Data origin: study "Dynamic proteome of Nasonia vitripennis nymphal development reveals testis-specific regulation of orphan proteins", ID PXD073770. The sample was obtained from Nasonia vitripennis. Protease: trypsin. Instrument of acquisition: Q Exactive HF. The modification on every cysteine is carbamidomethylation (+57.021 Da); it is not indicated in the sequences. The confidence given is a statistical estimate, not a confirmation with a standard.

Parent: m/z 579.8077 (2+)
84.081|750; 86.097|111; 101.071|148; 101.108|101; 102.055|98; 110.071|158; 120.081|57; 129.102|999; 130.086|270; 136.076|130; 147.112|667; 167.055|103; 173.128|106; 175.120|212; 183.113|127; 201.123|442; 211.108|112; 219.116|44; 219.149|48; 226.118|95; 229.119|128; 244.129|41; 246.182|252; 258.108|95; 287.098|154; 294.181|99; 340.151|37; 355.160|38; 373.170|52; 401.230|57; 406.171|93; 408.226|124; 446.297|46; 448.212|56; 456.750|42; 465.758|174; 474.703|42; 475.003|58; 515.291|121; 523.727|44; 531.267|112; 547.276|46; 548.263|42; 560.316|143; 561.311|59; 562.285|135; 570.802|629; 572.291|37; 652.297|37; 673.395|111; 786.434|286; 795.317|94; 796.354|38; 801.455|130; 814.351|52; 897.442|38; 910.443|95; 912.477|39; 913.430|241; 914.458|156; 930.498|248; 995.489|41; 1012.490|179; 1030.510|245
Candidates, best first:
#1 KDEPNETVVK, probability 0.90
Elemental formula: C49H83N13O19; Monoisotopic mass: 1157.5928 Da; Precursor mass error: +6.9 ppm; Backbone bonds with an ion: 7 of 9; Measured neutral mass: 1157.601 Da
Fragment ions:
84.08 K-NH3 immonium
101.11 a1
102.06 E immonium
129.10 y1-H2O
130.09 y1-NH3
147.11 y1
226.12 b2-H2O
244.13 b2
246.18 y2
355.16 b3-H2O
373.17 b3
446.30 y4
448.21 b8-H2O++
570.80 parent-H2O++
786.43 y7
796.35 b7-H2O
814.35 b7
913.43 b8
1012.49 b9
1030.51 y9